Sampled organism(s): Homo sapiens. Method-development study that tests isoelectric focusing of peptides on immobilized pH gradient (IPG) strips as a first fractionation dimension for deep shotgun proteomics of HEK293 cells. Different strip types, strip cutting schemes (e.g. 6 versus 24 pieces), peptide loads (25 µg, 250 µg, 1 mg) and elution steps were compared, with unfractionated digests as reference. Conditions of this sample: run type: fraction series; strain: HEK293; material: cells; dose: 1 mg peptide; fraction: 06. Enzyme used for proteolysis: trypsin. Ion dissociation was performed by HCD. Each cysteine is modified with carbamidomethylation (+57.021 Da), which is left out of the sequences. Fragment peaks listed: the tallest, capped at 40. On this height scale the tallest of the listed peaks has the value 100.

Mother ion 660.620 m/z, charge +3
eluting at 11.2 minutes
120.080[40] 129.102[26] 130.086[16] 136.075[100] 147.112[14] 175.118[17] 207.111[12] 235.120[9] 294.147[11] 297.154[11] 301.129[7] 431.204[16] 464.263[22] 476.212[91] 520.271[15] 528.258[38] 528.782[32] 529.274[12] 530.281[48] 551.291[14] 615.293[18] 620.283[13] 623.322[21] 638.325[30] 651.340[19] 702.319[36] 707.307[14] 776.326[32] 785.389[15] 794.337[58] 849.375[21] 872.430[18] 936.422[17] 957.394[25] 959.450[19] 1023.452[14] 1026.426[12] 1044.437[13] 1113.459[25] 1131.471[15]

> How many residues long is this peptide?
The peptide is 17 residues long.

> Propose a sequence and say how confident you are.
* GRENYSSYSSFSSPHM(+15.99)K	99%

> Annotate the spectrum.
136.08 is imm(Y), 794.34 is b7, 120.08 is imm(F), 528.26 is y4, 702.32 is y6, 776.33 is b7-H2O, 638.33 is y6-CH4SO, 129.10 is y1-H2O, 1113.46 is b10-H2O, 957.39 is b8, 464.26 is y4-CH4SO, 959.45 is y9-CH4SO, 615.29 is y5, 936.42 is y8, 431.20 is y3, 130.09 is y1-NH3, 1131.47 is b10, 785.39 is y7-CH4SO, 707.31 is b6, 147.11 is y1, 551.29 is y5-CH4SO, 1023.45 is y9, 620.28 is b5, 1044.44 is b9, 1026.43 is b9-H2O, 294.15 is y2, 235.12 is internal PH

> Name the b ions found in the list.
b5, b6, b7, b8, b9 and b10.

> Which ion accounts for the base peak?
That peak, m/z 136.075, is imm(Y): the immonium ion of tyrosine.

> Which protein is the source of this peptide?
DBIRD complex subunit ZNF326 (ZNF326, Q5BKZ1), residues 150 to 166.

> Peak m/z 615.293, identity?
m/z 615.293 corresponds to y5, i.e. the last 5 residues (SPHMK), charge 1+.